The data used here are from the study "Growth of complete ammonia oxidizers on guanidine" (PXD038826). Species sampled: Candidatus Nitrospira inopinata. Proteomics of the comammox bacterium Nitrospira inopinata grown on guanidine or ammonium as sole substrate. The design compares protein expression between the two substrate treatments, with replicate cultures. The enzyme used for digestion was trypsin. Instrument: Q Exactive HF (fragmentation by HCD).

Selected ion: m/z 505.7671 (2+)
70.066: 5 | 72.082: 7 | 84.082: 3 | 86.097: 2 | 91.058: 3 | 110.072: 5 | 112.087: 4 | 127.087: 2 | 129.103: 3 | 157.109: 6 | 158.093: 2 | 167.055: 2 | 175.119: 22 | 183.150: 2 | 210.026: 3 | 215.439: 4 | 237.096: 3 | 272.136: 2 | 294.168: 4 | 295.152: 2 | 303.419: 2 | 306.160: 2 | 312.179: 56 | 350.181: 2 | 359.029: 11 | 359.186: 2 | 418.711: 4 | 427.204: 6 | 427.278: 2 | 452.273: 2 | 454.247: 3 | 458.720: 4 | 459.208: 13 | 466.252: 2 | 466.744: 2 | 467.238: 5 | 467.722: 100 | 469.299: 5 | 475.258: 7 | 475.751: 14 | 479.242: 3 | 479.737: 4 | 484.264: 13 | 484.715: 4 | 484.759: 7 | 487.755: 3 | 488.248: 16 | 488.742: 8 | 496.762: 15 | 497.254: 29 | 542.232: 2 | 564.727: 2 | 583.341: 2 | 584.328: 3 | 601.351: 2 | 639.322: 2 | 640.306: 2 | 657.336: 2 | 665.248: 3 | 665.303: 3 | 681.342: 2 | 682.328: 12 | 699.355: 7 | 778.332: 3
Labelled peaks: y1 +R 175.119, y2 +H 312.179, y3 +D 427.204, y4 +D 542.232, b3 +[Carbamyl]-LRR 469.299, b4 +D 584.328, b5 +D 699.355, b5 2+ 350.181, b6 2+ +H 418.711, y1-H2O 157.109, y1-NH3 158.093, y2-H2O 294.168, y2-NH3 295.152, b3-NH3 452.273, b5-H2O 681.342, b5-NH3 682.328, a1 129.103, prec-H2O 2+ 496.762, prec-NH3 2+ 497.254, Imm-L/I 86.097, Imm-H 110.072, Imm-R-NH3 112.087
Shortlist:
- [Carbamyl]-LRRDDHR (80%)
Measured neutral mass: 1009.520 Da